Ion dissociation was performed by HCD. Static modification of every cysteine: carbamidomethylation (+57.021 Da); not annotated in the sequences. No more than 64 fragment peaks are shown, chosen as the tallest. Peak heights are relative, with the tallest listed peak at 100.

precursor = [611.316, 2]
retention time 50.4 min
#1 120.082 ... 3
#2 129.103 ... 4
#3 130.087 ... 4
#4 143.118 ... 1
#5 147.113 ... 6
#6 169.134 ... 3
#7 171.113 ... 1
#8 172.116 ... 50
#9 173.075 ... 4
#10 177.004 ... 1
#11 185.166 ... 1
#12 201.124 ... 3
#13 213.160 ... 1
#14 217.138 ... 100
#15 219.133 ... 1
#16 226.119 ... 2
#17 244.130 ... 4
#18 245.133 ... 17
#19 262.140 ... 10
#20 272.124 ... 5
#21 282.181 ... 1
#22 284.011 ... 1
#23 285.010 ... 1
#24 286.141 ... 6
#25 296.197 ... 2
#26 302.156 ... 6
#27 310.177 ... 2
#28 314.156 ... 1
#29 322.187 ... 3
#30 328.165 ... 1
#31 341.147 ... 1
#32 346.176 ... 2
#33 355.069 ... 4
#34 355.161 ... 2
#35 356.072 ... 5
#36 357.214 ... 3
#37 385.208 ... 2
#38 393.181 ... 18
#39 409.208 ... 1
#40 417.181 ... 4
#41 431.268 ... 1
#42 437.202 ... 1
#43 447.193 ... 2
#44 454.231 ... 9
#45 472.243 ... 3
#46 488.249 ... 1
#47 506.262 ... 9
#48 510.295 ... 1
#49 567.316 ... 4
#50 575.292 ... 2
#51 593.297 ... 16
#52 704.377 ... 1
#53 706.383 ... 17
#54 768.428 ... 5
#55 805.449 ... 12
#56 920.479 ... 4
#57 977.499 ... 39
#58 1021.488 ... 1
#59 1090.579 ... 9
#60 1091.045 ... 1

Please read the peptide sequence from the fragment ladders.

The uncharged mass of the precursor at m/z 611.316 (2+) is 1220.617 Da.

y ladder (C-terminus first), start = water + proton (19.018):
y1 147.113: +128.095 = K
y2 262.140: +115.027 = D
y3 393.181: +131.041 = M
y4 506.262: +113.081 = L/I
y5 593.297: +87.035 = S
y6 706.383: +113.086 = L/I
y7 805.449: +99.066 = V
y8 920.479: +115.030 = D
y9 977.499: +57.020 = G
y10 1090.579: +113.080 = L/I
What is left from the last y ion to MH+: 131.05 = M

Reading from the N-terminal end, the b series starts at a proton (1.007):
b2 245.133: +244.126 = tentatively F + P, or L/I + M, order unknown
b3 302.156: +57.023 = G
b4 417.181: +115.025 = D

The matching peptide is MLGDVLSIMDK; 1220.614 Da is its calculated mass. These steps cannot tell L from I.

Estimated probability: 0.99
Interpreted peaks: [(129.103, "y1-H2O"), (130.087, "y1-NH3"), (143.118, "int(LG-CO)"), (147.113, "y1"), (171.113, "int(LG)"), (185.166, "int(VL-CO)"), (201.124, "int(LS)"), (213.160, "int(VL)"), (217.138, "a2"), (244.130, "y2-H2O"), (245.133, "b2"), (262.140, "y2"), (272.124, "int(GDV)"), (286.141, "int(LGD)"), (302.156, "b3"), (385.208, "int(LGDV)"), (393.181, "y3"), (417.181, "b4"), (447.193, "int(SIMD)"), (506.262, "y4"), (575.292, "y5-H2O"), (593.297, "y5"), (706.383, "y6"), (805.449, "y7"), (920.479, "y8"), (977.499, "y9"), (1090.579, "y10")]